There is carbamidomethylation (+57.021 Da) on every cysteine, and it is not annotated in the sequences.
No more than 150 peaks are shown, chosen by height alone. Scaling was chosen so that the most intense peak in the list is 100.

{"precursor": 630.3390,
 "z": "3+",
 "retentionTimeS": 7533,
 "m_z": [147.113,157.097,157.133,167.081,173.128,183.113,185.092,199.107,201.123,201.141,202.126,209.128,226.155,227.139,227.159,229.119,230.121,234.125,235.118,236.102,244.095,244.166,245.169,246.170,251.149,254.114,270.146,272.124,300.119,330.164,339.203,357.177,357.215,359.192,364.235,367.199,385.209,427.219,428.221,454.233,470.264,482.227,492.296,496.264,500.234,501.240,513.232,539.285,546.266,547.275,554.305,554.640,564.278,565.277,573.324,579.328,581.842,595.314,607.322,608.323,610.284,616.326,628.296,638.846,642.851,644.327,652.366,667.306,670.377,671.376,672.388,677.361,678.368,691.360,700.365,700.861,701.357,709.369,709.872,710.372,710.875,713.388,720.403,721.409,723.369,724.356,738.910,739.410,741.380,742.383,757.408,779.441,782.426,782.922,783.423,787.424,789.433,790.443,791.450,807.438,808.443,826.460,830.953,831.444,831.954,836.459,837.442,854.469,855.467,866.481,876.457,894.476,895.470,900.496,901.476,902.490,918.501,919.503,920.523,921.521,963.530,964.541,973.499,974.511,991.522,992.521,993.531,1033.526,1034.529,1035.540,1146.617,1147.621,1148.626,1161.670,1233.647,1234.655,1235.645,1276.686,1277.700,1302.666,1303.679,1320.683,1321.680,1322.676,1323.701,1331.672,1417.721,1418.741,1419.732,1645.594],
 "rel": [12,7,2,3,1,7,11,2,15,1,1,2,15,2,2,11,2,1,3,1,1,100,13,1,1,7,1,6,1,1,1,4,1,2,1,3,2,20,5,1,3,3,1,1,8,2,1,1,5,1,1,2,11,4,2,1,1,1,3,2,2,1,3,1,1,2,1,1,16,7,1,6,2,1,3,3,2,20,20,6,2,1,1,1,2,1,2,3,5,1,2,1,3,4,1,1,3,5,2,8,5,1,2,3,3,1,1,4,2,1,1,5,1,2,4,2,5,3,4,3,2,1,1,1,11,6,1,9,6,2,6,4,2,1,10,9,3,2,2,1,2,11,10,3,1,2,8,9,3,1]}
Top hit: LDPSSLDQLLHPTLDPK
P(correct): 99%
Modifications: none
Chemical formula: C84H137N21O28
Theoretical neutral mass: 1887.9942 Da
Bond coverage: 14 of 16
Peak annotations:
147.113 y1
157.097 internal PS-CO
167.081 internal PS-H2O
185.092 internal PS
199.107 internal PT
201.123 a2
202.126 a2 isotope
226.155 y2-H2O
227.139 y2-NH3
227.159 y2-H2O isotope
229.119 b2
230.121 b2 isotope
235.118 internal HP
244.166 y2
245.169 y2 isotope
246.170 y2 2nd isotope
251.149 internal LH
254.114 internal PSS-H2O
272.124 internal PSS
300.119 internal DPS
330.164 internal TLD
357.177 internal LDQ
359.192 y3
364.235 internal LLH
385.209 internal PSSL
427.219 internal PTLD
428.221 internal PTLD isotope
470.264 internal LDQL
482.227 b5-H2O
492.296 internal QLLH
500.234 b5
501.240 b5 isotope
554.305 y15^3
573.324 y5
595.314 b6-H2O
628.296 internal PSSLDQ
638.846 y11^2
652.366 y6-H2O
670.377 y6
671.376 y6 isotope
700.365 b13-H2O^2
700.861 b13-NH3^2
701.357 b13-NH3^2 isotope
709.369 b13^2
709.872 b13^2 isotope
710.372 b13^2 2nd isotope
710.875 b13^2 3rd isotope
738.910 y13^2
739.410 y13^2 isotope
757.408 b14-NH3^2
782.426 y14^2
782.922 y14^2 isotope
783.423 y14^2 2nd isotope
789.433 y7-H2O
807.438 y7
808.443 y7 isotope
830.953 y15^2
920.523 y8
921.521 y8 isotope
1161.670 y10
1276.686 y11
1277.700 y11 isotope
1417.721 b13

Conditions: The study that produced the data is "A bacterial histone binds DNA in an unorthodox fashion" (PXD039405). The sample: organism: Bdellovibrio bacteriovorus; material: cells; extract: whole cell extract; method: Q Exactive, HCD, 120 min gradient. Digestion enzyme: trypsin. Fragmentation mode: HCD.